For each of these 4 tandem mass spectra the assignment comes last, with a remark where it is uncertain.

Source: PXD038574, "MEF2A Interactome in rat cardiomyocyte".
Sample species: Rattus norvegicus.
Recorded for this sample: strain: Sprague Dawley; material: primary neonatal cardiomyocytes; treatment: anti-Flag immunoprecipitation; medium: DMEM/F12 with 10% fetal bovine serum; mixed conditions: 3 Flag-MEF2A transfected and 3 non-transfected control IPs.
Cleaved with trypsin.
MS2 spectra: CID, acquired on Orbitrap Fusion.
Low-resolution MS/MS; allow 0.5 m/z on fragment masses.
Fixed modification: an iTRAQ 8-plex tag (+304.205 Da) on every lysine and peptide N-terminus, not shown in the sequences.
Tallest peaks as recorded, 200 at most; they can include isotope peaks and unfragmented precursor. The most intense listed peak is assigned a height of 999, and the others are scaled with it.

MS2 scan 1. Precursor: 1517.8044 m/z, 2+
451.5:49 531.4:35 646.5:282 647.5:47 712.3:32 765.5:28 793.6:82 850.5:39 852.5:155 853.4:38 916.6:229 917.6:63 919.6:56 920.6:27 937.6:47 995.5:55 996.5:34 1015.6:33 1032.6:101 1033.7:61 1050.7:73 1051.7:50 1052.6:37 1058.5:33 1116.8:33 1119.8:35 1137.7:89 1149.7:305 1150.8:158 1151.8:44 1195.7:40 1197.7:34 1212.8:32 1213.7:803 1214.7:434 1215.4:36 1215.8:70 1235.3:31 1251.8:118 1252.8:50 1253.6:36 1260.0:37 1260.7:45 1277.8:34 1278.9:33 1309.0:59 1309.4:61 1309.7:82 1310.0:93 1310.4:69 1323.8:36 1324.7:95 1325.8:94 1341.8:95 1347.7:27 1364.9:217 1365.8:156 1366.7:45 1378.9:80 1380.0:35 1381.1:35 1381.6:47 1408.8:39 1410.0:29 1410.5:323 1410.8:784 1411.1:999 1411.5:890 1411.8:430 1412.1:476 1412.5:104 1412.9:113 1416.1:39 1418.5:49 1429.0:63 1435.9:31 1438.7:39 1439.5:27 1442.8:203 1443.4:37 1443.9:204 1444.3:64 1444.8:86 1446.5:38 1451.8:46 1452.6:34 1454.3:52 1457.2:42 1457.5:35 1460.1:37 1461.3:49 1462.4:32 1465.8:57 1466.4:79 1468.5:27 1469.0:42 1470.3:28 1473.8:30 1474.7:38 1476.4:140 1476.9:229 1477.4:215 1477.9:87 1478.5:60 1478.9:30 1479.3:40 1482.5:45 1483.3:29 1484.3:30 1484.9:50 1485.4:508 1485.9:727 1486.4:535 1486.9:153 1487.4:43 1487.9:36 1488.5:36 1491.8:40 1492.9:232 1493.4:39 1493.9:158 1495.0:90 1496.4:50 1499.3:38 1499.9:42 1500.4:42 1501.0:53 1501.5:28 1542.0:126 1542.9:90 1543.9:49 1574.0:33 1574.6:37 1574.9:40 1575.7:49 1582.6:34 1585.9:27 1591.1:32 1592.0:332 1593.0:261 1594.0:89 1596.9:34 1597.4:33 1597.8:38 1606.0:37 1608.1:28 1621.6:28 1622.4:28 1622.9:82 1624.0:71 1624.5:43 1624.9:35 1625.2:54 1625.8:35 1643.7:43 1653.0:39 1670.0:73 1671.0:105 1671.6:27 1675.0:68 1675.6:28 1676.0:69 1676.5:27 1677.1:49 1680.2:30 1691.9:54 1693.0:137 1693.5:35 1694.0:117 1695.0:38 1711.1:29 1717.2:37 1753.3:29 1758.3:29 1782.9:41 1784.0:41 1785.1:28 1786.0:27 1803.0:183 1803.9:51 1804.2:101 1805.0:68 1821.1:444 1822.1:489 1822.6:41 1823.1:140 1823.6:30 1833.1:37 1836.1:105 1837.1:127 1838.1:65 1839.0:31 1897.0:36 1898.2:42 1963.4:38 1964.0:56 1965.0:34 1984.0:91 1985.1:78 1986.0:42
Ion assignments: 451.5 (y1 +K), 916.6 (y5), 1015.6 (y6 +V), 1116.8 (y7 +T), 1213.7 (y8 +P), 1341.8 (y9 +Q), 1442.8 (y10 +T), 1542.0 (y11 +V), 1670.0 (y12 +Q), 1897.0 (y14 +NL), 1984.0 (y15 +S), 531.4 (b2 +LL), 646.5 (b3 +D), 793.6 (b4 +F), 850.5 (b5 +G), 937.6 (b6 +S), 1050.7 (b7 +L), 1137.7 (b8 +S), 1251.8 (b9 +N), 1364.9 (b10 +L), 1492.9 (b11 +Q), 1592.0 (b12 +V), 1693.0 (b13 +T), 1821.1 (b14 +Q), 1195.7 (y8-H2O), 1323.8 (y9-H2O), 1324.7 (y9-NH3), 1653.0 (y12-NH3), 919.6 (b6-H2O), 1032.6 (b7-H2O), 1574.0 (b12-H2O), 1574.9 (b12-NH3), 1675.0 (b13-H2O), 1803.0 (b14-H2O), 647.5 (b3 isotope), 917.6 (y5 isotope), 920.6 (b6-H2O isotope), 1033.7 (b7-H2O isotope), 1051.7 (b7 isotope), 1214.7 (y8 isotope), 1252.8 (b9 isotope), 1325.8 (y9-NH3 isotope), 1365.8 (b10 isotope), 1542.9 (y11 isotope), 1593.0 (b12 isotope), 1803.9 (b14-H2O isotope), 1822.1 (b14 isotope), 1898.2 (y14 isotope), 1985.1 (y15 isotope)
Ranking:
1. LLDFGSLSNLQVTQPTVGM[+15.9949]NFK selected as M+1, probability 0.65
2. LLDFGSLSNLQ[+0.9840]VTQPTVGM[+15.9949]NFK, probability 0.10
3. LLDFGSLSN[+0.9840]LQVTQPTVGM[+15.9949]NFK, probability 0.10

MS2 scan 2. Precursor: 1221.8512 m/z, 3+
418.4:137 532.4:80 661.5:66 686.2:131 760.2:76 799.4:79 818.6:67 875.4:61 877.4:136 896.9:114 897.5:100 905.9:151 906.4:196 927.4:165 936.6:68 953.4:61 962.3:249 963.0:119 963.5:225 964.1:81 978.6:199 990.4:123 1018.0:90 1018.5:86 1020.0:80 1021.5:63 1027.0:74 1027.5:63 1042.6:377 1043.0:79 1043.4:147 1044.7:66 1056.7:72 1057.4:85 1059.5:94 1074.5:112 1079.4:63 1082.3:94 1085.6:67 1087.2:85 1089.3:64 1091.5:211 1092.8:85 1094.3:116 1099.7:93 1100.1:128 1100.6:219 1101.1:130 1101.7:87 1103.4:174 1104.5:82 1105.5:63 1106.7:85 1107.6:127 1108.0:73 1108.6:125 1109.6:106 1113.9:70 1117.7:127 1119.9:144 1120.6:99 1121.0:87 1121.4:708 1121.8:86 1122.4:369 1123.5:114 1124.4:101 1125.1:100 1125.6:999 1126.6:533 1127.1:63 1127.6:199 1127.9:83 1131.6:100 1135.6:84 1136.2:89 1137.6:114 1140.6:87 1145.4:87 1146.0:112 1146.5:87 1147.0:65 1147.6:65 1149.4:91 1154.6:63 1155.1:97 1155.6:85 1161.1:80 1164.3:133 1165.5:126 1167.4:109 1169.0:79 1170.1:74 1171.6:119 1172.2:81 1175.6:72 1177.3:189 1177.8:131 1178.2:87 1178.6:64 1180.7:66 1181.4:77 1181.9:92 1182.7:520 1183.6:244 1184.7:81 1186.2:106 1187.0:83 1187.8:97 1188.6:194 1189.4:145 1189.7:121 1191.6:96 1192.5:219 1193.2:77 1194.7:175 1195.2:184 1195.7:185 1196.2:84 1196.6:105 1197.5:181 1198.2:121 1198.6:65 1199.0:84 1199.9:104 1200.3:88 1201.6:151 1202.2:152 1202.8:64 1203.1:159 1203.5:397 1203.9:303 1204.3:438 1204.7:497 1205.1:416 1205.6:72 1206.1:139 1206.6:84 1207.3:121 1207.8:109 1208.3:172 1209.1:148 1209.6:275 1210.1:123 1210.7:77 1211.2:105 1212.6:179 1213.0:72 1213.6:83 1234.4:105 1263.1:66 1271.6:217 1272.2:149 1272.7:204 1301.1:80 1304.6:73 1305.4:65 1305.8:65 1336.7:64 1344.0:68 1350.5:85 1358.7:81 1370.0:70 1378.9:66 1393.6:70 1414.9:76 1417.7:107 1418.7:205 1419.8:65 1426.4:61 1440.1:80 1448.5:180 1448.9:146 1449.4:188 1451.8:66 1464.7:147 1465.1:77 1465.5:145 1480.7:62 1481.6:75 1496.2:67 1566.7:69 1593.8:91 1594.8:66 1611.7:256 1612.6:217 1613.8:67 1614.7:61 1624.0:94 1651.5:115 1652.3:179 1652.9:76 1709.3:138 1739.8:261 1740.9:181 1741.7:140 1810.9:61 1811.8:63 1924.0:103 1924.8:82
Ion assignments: 1121.4 (y10), 1464.7 (y13 +DDI), 1611.7 (y14 +F), 1739.8 (y15 +Q), 418.4 (b1 +I), 532.4 (b2 +N), 661.5 (b3 +E), 978.6 (b6 +TDT), 1125.6 (b7 +F), 1182.7 (b8 +G), 1336.7 (b10 +PG), 1451.8 (b11 +D), 1566.7 (b12 +D), 1810.9 (b14 +DE), 1924.0 (b15 +I), 1100.1 (b17++ +QF), 1651.5 (b27++), 1103.4 (y10-H2O), 1104.5 (y10-H2O isotope), 1126.6 (b7 isotope), 1183.6 (b8 isotope), 1612.6 (y14 isotope), 1740.9 (y15 isotope), 1811.8 (b14 isotope)
Ranking:
1. INETDTFGPGDDDEIQFDDIGDDDEDIDDI selected as M+1, probability 0.80
2. INETDTFGPGDDDEIQ[+0.9840]FDDIGDDDEDIDDI, probability 0.10
The extra dalton could be deamidation or an isotope peak.

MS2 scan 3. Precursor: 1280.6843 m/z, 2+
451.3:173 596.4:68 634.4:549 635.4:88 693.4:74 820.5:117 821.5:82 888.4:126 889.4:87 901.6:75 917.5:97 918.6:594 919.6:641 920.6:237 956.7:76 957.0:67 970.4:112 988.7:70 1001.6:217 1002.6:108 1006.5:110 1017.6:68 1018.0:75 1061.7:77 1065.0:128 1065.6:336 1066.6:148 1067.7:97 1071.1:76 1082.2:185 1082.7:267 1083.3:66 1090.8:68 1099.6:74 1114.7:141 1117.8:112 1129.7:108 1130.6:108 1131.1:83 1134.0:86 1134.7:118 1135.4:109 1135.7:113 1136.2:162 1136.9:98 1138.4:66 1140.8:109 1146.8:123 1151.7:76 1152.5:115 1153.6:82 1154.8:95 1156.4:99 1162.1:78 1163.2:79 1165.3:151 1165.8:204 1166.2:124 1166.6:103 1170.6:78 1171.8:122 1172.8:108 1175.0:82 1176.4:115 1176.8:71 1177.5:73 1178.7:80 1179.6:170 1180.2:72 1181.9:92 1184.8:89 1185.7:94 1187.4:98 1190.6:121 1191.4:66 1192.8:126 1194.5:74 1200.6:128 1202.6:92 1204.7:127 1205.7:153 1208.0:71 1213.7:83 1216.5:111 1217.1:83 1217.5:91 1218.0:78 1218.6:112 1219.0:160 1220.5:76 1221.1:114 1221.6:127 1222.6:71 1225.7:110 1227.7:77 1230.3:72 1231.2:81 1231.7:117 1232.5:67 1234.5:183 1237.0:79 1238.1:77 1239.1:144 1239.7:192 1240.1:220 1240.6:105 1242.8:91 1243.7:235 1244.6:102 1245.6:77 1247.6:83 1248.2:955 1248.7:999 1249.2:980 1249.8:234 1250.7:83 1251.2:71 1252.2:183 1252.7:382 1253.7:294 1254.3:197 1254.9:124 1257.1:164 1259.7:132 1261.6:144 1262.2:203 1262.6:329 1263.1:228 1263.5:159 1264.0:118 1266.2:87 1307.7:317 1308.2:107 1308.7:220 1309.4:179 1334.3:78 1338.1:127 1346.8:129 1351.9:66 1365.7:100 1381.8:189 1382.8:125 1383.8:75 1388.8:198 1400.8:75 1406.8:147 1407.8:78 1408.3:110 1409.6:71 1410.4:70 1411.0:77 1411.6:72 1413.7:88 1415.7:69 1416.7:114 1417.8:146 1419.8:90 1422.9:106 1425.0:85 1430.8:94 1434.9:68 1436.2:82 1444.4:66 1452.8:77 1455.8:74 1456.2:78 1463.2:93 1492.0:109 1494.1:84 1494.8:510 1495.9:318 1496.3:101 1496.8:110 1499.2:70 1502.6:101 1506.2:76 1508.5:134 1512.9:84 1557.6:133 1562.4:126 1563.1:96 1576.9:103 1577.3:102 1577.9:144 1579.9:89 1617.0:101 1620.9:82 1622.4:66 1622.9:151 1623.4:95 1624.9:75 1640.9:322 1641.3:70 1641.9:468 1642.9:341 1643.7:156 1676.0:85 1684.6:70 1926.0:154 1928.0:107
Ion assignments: 451.3 (y1 +K), 693.4 (y3 +NQ), 821.5 (y4 +Q), 918.6 (y5 +P), 1065.6 (y6 +M[+15.9949]), 1178.7 (y7 +I), 1307.7 (y8 +E), 1406.8 (y9 +V), 1640.9 (y11 +SF), 1926.0 (y13 +WV), 634.4 (b3 +TID), 820.5 (b4 +W), 919.6 (b5 +V), 1006.5 (b6 +S), 1153.6 (b7 +F), 1252.7 (b8 +V), 1381.8 (b9 +E), 1494.8 (b10 +I), 1641.9 (b11 +M[+15.9949]), 1388.8 (y9-H2O), 1622.9 (y11-H2O), 988.7 (b6-H2O), 635.4 (b3 isotope), 920.6 (b5 isotope), 1066.6 (y6 isotope), 1253.7 (b8 isotope), 1382.8 (b9 isotope), 1407.8 (y9 isotope), 1495.9 (b10 isotope), 1642.9 (b11 isotope)
Ranking:
1. TIDWVSFVEIM[+15.9949]PQNQK selected as M+1, probability 0.99

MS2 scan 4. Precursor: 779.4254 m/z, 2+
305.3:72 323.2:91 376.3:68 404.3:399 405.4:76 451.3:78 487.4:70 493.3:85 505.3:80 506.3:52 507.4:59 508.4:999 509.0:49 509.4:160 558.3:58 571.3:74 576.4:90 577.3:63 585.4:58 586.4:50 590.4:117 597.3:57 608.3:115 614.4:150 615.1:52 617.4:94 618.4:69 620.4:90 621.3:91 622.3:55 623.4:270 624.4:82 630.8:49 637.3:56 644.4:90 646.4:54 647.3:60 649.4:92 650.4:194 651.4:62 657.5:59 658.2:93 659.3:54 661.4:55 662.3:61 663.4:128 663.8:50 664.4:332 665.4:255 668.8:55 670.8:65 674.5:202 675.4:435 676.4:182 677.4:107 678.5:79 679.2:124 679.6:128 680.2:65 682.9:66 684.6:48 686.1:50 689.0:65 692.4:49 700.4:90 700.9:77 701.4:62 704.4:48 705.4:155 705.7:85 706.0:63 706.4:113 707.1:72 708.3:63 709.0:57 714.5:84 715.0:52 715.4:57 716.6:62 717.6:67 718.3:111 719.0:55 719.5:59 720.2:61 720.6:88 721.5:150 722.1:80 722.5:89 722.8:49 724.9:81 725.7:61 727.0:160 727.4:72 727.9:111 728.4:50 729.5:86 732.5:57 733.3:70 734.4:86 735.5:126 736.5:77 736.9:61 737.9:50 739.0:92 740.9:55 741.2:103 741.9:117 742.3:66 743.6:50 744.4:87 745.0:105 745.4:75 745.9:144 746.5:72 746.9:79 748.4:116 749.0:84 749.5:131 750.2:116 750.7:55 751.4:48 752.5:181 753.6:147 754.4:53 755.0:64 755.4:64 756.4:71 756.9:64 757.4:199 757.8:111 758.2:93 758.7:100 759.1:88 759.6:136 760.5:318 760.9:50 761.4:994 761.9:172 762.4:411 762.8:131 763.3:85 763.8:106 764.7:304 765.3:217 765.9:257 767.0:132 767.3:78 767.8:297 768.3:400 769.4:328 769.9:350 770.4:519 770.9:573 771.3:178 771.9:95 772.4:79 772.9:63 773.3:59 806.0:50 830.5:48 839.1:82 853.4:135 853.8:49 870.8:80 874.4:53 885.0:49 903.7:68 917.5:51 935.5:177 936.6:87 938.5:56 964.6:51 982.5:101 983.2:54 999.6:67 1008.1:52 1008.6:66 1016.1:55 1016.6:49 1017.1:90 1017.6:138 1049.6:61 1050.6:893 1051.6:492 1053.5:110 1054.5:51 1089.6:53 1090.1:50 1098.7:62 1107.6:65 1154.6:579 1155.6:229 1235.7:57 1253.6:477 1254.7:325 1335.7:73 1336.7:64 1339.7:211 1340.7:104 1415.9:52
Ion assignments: 451.3 (y1 +K), 508.4 (y2 +G), 623.4 (y3 +N[+0.9840]), 752.5 (y4 +E), 853.4 (y5 +T), 982.5 (y6 +E), 1053.5 (y7 +A), 1154.6 (y8 +T), 404.3 (b1 +V), 505.3 (b2 +T), 576.4 (b3 +A), 705.4 (b4 +E), 935.5 (b6 +TE), 1050.6 (b7 +N[+0.9840]), 1107.6 (b8 +G), 734.4 (y4-H2O), 487.4 (b2-H2O), 558.3 (b3-H2O), 917.5 (b6-H2O), 1089.6 (b8-H2O), 376.3 (a1), 770.9 (parent-H2O++), 405.4 (b1 isotope), 624.4 (y3 isotope), 936.6 (b6 isotope), 1051.6 (b7 isotope), 1054.5 (y7 isotope), 1155.6 (y8 isotope)
Ranking:
1. VTAETEN[+0.9840]GK, probability 0.99